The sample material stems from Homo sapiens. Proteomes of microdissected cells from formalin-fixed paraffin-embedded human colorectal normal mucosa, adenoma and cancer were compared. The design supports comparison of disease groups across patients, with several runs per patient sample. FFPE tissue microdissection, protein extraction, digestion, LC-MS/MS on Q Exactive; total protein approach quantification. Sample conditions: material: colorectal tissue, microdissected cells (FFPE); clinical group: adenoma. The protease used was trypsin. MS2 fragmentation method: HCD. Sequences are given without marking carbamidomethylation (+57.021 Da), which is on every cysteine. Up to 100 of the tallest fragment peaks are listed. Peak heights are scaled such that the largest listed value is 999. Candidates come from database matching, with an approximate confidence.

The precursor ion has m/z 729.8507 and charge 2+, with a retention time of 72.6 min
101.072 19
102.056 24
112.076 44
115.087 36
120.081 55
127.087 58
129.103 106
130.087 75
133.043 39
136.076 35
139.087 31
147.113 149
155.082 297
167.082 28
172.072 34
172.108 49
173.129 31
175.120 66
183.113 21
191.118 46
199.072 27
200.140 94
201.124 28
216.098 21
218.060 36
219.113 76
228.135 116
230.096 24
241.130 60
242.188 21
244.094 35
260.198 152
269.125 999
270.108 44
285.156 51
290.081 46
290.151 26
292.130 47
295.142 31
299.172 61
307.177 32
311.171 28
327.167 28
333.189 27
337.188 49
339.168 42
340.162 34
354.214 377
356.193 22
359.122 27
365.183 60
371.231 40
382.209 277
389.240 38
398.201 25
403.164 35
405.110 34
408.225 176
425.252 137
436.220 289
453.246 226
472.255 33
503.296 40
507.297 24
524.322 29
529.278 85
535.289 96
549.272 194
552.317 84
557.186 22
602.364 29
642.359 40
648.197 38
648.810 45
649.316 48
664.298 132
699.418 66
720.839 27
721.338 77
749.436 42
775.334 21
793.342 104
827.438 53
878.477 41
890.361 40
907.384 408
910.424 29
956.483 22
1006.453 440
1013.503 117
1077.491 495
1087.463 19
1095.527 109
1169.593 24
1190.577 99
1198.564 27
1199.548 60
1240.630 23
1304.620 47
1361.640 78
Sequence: PGNLAVNEDCELK
Match confidence: 0.99
Modified residues: only the fixed ones
Chemical formula: C60H99N17O23S
Monoisotopic mass: 1457.6820 Da
Mass error: +3.3 ppm
Explained intensity: 74%
Backbone bonds with an ion: 12 of 12
Neutral mass: 1457.687 Da
Residues whose order the peaks leave open: none
Peak labels: b3 = 269.13, y9 = 1077.49, y8 = 1006.45, y7 = 907.38, a4 = 354.21, b2 = 155.08, b5-NH3 = 436.22, b4 = 382.21, b5 = 453.25, y4 = 549.27, y2 = 260.20, y1 = 147.11, a5 = 425.25, y5 = 664.30, NL internal = 228.14, y1-H2O = 129.10, y6 = 793.34, y10 = 1190.58, b6-NH3 = 535.29, NL-CO internal = 200.14, b6 = 552.32, y12 = 1361.64, prec-NH3 2+ = 721.34, y1-NH3 = 130.09, NLA internal = 299.17, a3 = 241.13, b4-NH3 = 365.18, a2 = 127.09, GNL internal = 285.16, y11 = 1304.62, CE internal = 290.08, y3-H2O = 371.23, y7-NH3 = 890.36, imm(C(cam)) = 133.04, y3 = 389.24, NE internal = 244.09, CEL internal = 403.16, EDC internal = 405.11, GN internal = 172.07, b9 = 910.42, a6 = 524.32, prec-H2O 2+ = 720.84, NED internal = 359.12, imm(E) = 102.06, GNLA internal = 356.19, y6-H2O = 775.33, y2-H2O = 242.19, NE-CO internal = 216.10